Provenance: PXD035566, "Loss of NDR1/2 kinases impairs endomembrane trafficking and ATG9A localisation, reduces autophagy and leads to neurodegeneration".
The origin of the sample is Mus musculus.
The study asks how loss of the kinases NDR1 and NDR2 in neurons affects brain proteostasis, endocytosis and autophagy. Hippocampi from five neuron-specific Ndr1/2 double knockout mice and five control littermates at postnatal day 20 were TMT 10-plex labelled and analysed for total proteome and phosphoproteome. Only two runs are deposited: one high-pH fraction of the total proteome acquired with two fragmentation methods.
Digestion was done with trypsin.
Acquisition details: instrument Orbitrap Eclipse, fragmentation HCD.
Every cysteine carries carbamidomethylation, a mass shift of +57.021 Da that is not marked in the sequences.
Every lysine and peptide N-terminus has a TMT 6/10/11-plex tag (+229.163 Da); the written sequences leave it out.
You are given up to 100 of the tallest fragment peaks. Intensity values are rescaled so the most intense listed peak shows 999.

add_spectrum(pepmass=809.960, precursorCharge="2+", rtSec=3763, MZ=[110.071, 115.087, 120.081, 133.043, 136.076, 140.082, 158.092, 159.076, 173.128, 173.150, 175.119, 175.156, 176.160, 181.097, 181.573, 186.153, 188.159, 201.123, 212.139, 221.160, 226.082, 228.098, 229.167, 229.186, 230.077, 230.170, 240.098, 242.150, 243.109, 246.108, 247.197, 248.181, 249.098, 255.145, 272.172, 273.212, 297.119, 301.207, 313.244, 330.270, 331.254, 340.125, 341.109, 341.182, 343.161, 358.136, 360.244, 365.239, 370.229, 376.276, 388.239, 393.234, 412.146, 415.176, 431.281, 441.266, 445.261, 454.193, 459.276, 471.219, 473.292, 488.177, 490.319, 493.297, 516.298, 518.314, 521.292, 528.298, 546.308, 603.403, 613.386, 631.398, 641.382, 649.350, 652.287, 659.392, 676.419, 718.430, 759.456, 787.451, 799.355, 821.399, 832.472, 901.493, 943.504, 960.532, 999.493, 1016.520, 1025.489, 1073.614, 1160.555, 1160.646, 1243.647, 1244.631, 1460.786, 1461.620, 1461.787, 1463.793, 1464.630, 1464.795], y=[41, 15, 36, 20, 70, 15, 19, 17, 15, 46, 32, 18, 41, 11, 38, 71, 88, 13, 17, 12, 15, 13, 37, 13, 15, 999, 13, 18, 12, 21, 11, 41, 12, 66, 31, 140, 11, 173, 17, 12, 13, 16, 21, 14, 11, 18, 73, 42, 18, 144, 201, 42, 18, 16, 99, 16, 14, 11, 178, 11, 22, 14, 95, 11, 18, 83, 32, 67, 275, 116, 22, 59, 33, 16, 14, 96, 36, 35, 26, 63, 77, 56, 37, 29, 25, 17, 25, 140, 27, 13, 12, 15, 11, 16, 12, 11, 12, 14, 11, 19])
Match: ASASLQNDLNK
ID confidence: 99%
Modifications: only the fixed ones
Formula: C63[13C]8H121N17[15N]2O23
Theoretical neutral mass: 1617.9092 Da
Intensity explained: 70%
Bond coverage: 10 of 10
Species: Mus musculus
Measured neutral mass: 1617.905 Da
Order not shown by the fragments: none
Fragment ions:
376.276  y1
490.319  y2
603.403  y3
718.430  y4
832.472  y5
960.532  y6
1073.614  y7
1160.646  y8
301.207  b1
388.239  b2
459.276  b3
546.308  b4
659.392  b5
787.451  b6
901.493  b7
1016.520  b8
1243.647  b10
473.292  y2-NH3
943.504  y6-NH3
370.229  b2-H2O
441.266  b3-H2O
528.298  b4-H2O
641.382  b5-H2O
999.493  b8-NH3
273.212  a1
360.244  a2
431.281  a3
518.314  a4
631.398  a5
759.456  a6
159.076  internal SA
173.128  internal SL-CO
201.123  internal SL
228.098  internal SAS-H2O
230.077  internal ND
242.150  internal LQ
243.109  internal QN
246.108  internal SAS
343.161  internal NDL
358.136  internal QND
471.219  internal LQND
230.170  intact tag